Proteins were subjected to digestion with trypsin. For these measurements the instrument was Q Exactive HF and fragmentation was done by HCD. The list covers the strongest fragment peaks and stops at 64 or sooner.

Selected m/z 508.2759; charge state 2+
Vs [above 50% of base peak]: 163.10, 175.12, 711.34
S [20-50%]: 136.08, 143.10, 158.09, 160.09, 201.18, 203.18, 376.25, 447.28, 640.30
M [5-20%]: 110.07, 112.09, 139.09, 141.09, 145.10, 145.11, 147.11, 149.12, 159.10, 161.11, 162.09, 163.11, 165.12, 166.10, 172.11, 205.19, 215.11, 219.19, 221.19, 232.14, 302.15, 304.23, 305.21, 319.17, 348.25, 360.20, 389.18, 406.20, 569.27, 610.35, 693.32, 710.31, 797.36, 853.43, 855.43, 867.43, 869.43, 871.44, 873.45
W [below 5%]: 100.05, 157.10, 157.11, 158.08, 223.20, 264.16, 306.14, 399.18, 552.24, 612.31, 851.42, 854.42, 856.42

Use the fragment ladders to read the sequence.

The precursor ion (m/z 508.2759, charge 2+) has a neutral mass of 1014.537 Da.

Reading from the C-terminal end, the y series starts at water plus a proton (19.018):
y1 175.12: +156.10 = R
y2 232.14: +57.02 = G
y3 319.17: +87.03 = S
y4 406.20: +87.03 = S
y5 569.27: +163.07 = Y
y6 640.30: +71.03 = A
From the final y ion to the whole peptide (MH+): 375.24 = A with the terminal +304.21

b series, N-terminal end first, starting from the mass of a proton (1.007):
b1 376.25: +375.24 = A with the terminal +304.21
b2 447.28: +71.03 = A
b3 610.35: +163.07 = Y

[iTRAQ8plex]-AAYSSGR matches; calculated mass 1014.540 Da.

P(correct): 99%
Interpreted peaks: 112.09 imm R-NH3 | 136.08 imm Y | 157.11 y1-H2O | 158.09 y1-NH3 | 175.12 y1 | 215.11 y2-NH3 | 232.14 y2 | 302.15 y3-NH3 | 305.21 intact tag | 319.17 y3 | 348.25 a1 | 376.25 b1 | 389.18 y4-NH3 | 406.20 y4 | 447.28 b2 | 552.24 y5-NH3 | 569.27 y5 | 610.35 b3 | 640.30 y6